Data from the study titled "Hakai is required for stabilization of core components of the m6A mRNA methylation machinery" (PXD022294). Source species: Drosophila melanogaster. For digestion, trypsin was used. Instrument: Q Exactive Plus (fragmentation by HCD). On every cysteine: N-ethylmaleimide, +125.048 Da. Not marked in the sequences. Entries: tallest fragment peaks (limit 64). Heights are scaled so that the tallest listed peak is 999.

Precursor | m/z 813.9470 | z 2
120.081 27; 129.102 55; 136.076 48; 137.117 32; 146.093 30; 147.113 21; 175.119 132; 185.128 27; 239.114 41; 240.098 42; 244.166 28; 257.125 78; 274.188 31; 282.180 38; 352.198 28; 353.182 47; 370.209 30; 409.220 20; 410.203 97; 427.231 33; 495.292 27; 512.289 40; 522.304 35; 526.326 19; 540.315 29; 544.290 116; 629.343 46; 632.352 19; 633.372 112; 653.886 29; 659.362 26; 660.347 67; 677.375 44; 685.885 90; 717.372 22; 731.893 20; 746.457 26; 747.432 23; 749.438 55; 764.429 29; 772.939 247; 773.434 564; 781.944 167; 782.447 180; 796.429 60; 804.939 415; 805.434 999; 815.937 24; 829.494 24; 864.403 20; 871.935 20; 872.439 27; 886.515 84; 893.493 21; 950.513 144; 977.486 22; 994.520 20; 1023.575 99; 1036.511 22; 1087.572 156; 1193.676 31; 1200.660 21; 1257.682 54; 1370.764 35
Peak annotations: 805.43 -> precursor-NH3++, 804.94 -> precursor-H2O++, 782.45 -> precursor-CH4SO++ M+1, 781.94 -> precursor-CH4SO++, 1087.57 -> y9, 950.51 -> y8, 175.12 -> y1, 544.29 -> y9++, 633.37 -> y5, 1023.58 -> y9-CH4SO, 410.20 -> b4-NH3, 685.89 -> y12++, 886.52 -> y8-CH4SO, 257.13 -> b2, 660.35 -> b6-NH3, 1257.68 -> y11, 136.08 -> imm. Y, 353.18 -> b3-NH3, 629.34 -> y11++, 677.38 -> b6, 240.10 -> b2-NH3, 239.11 -> b2-H2O, 512.29 -> y9-CH4SO++, 1370.76 -> y12, 522.30 -> b5-H2O, 427.23 -> b4, 274.19 -> y2, 1193.68 -> y11-CH4SO, 370.21 -> b3, 653.89 -> y12-CH4SO++, 540.32 -> b5, 352.20 -> b3-H2O, 659.36 -> b6-H2O, 746.46 -> y6, 829.49 -> y7-CH4SO, 717.37 -> b7-NH3, 977.49 -> b9-NH3, 893.49 -> y7, 1200.66 -> y10, 864.40 -> b8-NH3, 994.52 -> b9, 409.22 -> b4-H2O
Assignment: QQLGIHGM[+15.9949]LPYVVR
Confidence: 99%
Modifications: oxidation on M8
Calculated monoisotopic mass: 1625.8712 Da
Mass error: +5.1 ppm
Matched intensity: 73%
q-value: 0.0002
Neutral mass: 1625.879 Da